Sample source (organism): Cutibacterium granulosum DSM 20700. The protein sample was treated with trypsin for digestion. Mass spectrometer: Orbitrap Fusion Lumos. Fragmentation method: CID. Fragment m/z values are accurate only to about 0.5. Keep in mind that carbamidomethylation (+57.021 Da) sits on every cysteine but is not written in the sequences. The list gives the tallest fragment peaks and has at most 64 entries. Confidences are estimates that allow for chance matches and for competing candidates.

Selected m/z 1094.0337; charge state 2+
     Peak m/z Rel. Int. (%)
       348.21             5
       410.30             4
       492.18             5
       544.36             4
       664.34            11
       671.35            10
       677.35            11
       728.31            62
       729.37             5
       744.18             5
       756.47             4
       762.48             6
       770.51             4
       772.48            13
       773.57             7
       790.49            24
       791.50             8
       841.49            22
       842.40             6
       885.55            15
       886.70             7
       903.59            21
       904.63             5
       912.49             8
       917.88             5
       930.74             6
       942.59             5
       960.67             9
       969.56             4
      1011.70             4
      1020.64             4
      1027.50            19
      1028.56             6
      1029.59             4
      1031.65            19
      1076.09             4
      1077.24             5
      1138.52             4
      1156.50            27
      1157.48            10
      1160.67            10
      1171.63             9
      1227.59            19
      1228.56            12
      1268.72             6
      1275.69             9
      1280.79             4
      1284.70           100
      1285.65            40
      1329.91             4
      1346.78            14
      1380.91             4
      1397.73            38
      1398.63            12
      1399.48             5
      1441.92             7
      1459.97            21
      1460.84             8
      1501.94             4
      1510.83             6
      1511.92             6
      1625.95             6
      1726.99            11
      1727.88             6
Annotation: 348.21 = b3 | 544.36 = b5-H2O | 671.35 = y5 | 677.35 = b6 | 728.31 = y6 | 729.37 = y6 M+1 | 762.48 = a7 | 772.48 = b7-H2O | 773.57 = b7-H2O M+1 | 790.49 = b7 | 791.50 = b7 M+1 | 841.49 = y7 | 842.40 = y7 M+1 | 885.55 = b8-H2O | 886.70 = b8-H2O M+1 | 903.59 = b8 | 904.63 = b8 M+1 | 912.49 = y8 | 942.59 = b9-H2O | 960.67 = b9 | 1027.50 = y9 | 1028.56 = y9 M+1 | 1031.65 = b10 | 1138.52 = y10-H2O | 1156.50 = y10 | 1157.48 = y10 M+1 | 1160.67 = b11 | 1227.59 = y11 | 1228.56 = y11 M+1 | 1275.69 = b12 | 1284.70 = y12 | 1285.65 = y12 M+1 | 1346.78 = b13 | 1397.73 = y13 | 1398.63 = y13 M+1 | 1441.92 = b14-H2O | 1459.97 = b14 | 1460.84 = b14 M+1 | 1510.83 = y14 | 1511.92 = y14 M+1 | 1625.95 = y15 | 1726.99 = y16 | 1727.88 = y16 M+1
Call: YLALTDILGAEDALGDM[Oxidation]DFK, probability 99%
Mods: oxidation on M17
Formula: C97H151N21O34S
Monoisotopic mass: 2186.0453 Da
Matched intensity: 86%
Species: Cutibacterium granulosum
Neutral mass: 2186.053 Da